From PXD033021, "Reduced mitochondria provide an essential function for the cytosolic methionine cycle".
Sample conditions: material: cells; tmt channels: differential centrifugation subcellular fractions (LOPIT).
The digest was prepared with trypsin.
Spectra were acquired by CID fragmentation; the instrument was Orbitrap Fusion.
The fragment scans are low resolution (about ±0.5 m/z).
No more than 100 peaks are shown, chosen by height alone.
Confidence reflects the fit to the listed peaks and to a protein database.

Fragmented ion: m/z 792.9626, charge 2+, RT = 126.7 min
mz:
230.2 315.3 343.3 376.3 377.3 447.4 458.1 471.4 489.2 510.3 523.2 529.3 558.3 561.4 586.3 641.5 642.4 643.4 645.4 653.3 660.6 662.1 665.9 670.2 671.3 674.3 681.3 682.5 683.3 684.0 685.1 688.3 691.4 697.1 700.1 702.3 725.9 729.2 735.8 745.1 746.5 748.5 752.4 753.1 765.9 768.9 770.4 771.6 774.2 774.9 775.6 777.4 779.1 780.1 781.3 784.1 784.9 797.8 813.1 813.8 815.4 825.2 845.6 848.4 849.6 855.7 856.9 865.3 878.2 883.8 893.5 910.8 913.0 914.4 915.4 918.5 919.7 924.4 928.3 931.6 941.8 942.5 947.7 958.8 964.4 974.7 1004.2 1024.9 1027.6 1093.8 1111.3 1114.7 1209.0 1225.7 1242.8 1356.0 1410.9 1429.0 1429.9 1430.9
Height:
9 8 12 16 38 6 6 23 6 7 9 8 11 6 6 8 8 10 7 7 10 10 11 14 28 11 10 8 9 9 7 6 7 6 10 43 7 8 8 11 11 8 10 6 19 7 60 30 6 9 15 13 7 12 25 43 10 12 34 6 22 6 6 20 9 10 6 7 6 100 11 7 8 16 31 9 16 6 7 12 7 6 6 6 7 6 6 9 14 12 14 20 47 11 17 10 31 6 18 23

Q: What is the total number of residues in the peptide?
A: 12 residues.

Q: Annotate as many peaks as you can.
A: 883.8 -> b6 | 770.4 -> b5 | 1209.0 -> b9 | 702.3 -> y6 | 784.1 -> parent-18(2+) | 377.3 -> y3 | 1410.9 -> b11 | 671.3 -> b4 | 471.4 -> b2 | 815.4 -> y7 | 1114.7 -> y10 | 1242.8 -> y11 | 914.4 -> y8 | 1027.6 -> y9 | 343.3 -> b1 | 1093.8 -> b8 | 1225.7 -> y11-17 | 558.3 -> b3 or y10(2+) | 643.4 -> a4 | 315.3 -> a1 | 458.1 -> y8(2+)

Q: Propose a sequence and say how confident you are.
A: [TMT6plex]-LQSLVLPIDSDR
Conf.: confident

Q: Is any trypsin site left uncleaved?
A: It has none.

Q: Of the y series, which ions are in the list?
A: y3, y6, y7, y8, y9, y10 and y11.

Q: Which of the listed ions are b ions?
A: b1, b2, b4, b5, b6, b8, b9 and b11.

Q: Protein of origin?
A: Uncharacterized protein (PAPYR_9569, A0ABQ8U839), residues 142 to 153.